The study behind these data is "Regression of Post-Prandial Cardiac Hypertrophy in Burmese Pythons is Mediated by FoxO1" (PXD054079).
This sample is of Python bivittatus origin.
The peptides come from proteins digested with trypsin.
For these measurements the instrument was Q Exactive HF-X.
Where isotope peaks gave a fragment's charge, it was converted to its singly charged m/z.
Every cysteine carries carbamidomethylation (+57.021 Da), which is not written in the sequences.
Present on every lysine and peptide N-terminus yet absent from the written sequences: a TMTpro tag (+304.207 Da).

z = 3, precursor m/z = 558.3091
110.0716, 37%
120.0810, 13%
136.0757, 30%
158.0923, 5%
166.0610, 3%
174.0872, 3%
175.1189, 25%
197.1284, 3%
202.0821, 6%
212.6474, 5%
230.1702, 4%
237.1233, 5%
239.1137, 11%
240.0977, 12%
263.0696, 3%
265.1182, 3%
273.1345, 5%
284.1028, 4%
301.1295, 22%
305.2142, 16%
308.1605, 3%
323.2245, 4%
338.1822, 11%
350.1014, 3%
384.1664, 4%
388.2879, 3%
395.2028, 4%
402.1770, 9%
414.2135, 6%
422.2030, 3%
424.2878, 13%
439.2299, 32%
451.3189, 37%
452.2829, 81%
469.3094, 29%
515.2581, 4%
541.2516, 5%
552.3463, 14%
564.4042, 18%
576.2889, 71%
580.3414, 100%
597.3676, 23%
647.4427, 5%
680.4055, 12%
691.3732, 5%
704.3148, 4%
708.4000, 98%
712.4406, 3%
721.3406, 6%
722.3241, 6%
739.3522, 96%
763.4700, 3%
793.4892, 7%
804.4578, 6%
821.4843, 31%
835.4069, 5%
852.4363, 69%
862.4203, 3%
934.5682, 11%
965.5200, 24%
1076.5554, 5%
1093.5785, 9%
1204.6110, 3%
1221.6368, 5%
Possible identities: {"FQQLLYHTYR": "99%"}
PTMs: only the fixed ones
Monoisotopic mass: 1671.9058 Da
Intensity explained: 83%
Backbone bonds with an ion: 9 of 9
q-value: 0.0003
From protein: FAST kinase domain-containing protein 4 (TBRG4, A0A9F2R0V3)
Taxon: Python bivittatus
Neutral mass: 1671.905 Da
Explained peaks: 580.3414 (b2); 708.4000 (b3); 739.3522 (y5); 452.2829 (b1); 576.2889 (y4); 852.4363 (y6); 110.0716 (H immonium); 439.2299 (y3); 821.4843 (b4); 136.0757 (Y immonium); 175.1189 (y1); 965.5200 (y7); 301.1295 (int(YH)); 305.2142 (tag ion); 552.3463 (a2); 120.0810 (F immonium); 424.2878 (a1); 680.4055 (a3); 239.1137 (int(HT)); 338.1822 (y2); 934.5682 (b5); 1093.5785 (y8); 402.1770 (int(YHT)); 793.4892 (a4); 414.2135 (int(LYH)); 721.3406 (y5-H2O); 722.3241 (y5-NH3); 804.4578 (b4-NH3); 273.1345 (int(YH-CO)); 237.1233 (int(TY-CO)); 1221.6368 (y9); 835.4069 (y6-NH3); 691.3732 (b3-NH3); 1076.5554 (y8-NH3); 158.0923 (y1-NH3); 515.2581 (int(LYHT)); 384.1664 (int(YHT-H2O)); 265.1182 (int(TY)); 1204.6110 (y9-NH3); 422.2030 (y3-NH3)